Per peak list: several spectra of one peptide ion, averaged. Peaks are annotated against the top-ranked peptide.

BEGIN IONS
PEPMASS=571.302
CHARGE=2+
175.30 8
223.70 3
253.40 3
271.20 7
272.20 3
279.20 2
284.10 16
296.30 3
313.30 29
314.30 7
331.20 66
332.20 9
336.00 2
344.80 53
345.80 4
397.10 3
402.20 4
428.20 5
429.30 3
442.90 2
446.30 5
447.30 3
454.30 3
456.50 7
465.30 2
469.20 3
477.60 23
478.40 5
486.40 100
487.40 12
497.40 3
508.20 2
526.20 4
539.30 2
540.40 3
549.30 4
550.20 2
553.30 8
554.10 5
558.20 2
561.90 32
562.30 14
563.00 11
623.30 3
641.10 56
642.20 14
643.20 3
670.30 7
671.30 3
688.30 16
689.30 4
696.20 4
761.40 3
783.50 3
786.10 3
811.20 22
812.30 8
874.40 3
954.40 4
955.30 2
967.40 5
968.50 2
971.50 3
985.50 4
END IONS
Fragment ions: 175.30 y1+, 313.30 y2-H2O+, 331.20 y2+, 344.80 y5++, 428.20 y3-H2O+, 446.30 y3+, 454.30 b5+, 486.40 y8++, 549.30 b6-H2O+, 558.20 y4-NH3+, 561.90 precursor-H2O++, 670.30 y5-H2O+, 688.30 y5+, 689.30 y5+ isotope, 696.20 b7+, 811.20 b8+, 812.30 b8+ isotope, 874.40 y7+, 954.40 y8-NH3+, 955.30 y8-NH3+ isotope, 967.40 b9+, 968.50 b9+ isotope, 971.50 y8+
Top candidate: GIPADLEDRR (99%)
Modified residues: none | Chemical formula: C47H80N16O17 | Monoisotopic mass: 1140.5887 Da | Bonds covered: 6 of 9 | Source protein: Malate synthase A (aceB, P08997) | Protein positions: 82-91 | Order taken from the database: G1-I2, A4-D5, L6-E7

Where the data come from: The sample material stems from Escherichia coli. Ion dissociation was performed by CID. Fragment m/z values are accurate only to about 0.5.